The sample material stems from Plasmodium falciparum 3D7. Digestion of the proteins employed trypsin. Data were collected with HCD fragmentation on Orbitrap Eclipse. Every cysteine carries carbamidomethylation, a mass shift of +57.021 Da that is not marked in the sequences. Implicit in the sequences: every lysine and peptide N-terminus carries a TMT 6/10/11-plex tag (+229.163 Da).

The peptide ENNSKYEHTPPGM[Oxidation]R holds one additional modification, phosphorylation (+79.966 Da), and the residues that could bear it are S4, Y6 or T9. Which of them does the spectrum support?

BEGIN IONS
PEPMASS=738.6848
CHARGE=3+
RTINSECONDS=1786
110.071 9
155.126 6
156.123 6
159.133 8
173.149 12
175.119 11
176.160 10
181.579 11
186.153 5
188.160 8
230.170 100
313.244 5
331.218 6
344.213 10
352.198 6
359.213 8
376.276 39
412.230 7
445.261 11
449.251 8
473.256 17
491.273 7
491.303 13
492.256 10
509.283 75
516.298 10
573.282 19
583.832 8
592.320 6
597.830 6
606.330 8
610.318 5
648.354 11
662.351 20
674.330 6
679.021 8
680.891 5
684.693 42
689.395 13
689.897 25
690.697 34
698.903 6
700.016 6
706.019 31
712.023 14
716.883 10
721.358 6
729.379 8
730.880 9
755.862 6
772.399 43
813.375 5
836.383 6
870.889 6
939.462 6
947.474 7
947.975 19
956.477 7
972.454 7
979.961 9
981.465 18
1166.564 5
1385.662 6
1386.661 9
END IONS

What is seen for b6++ at 597.830, b7++ at 662.351 and b8++ at 730.880 fits T9 and does not fit Y6. The ion evidence from b5++ at 516.298, b6++ at 597.830 and b7++ at 662.351 matches a modified T9 and not a modification on S4. The modification is on T9: ENNSKYEHT[Phospho]PPGM[Oxidation]R.

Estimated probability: 98%
Assignments: imm. H 110.071, y1 175.119, y3-NH3++ 181.579, whole tag 230.170, a1 331.218, b1 359.213, y4-CH4SO 412.230, a2 445.261, b2 473.256, y5-CH4SO 509.283, b5++ 516.298, y5 573.282, b6++ 597.830, b7++ 662.351, b4 674.330, b8++ 730.880, b9-H3PO4++ 772.399